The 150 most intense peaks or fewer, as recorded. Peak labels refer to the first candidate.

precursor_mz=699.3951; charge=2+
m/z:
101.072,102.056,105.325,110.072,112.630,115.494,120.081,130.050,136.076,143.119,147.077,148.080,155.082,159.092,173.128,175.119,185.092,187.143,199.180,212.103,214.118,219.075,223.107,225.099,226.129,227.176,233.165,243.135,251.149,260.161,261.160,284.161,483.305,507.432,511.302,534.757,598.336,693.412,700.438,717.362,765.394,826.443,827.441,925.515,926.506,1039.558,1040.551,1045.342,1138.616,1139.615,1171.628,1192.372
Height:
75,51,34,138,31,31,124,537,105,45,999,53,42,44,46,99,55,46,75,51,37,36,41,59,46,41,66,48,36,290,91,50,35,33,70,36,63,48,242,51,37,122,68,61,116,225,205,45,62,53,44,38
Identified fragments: 101.072 [immonium Q]; 110.072 [immonium H]; 120.081 [immonium F]; 130.050 [y1-NH3]; 147.077 [y1]; 148.080 [y1 isotope]; 214.118 [int VN]; 225.099 [int HS]; 233.165 [a2]; 243.135 [y2-NH3]; 251.149 [int IH]; 260.161 [y2]; 261.160 [b2]; 483.305 [a4]; 511.302 [b4]; 598.336 [b5]; 693.412 [b6-H2O]; 826.443 [b7]; 827.441 [b7 isotope]; 925.515 [b8]; 1039.558 [b9]; 1040.551 [b9 isotope]; 1138.616 [b10]; 1139.615 [b10 isotope]
Top hit: IFIHSLDVNVIQ
Chance of being right: 99%
Other candidates: -
Formula: C65H104N16O18
Calculated monoisotopic mass: 1396.7715 Da
Matched intensity: 69%
Bond coverage: 8 of 11
Observed mass: 1396.776 Da

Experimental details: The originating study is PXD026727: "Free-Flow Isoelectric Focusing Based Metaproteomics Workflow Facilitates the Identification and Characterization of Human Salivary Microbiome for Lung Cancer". Digestion protease: trypsin. Mass spectrometer: Q Exactive Plus. Fragmentation method: HCD.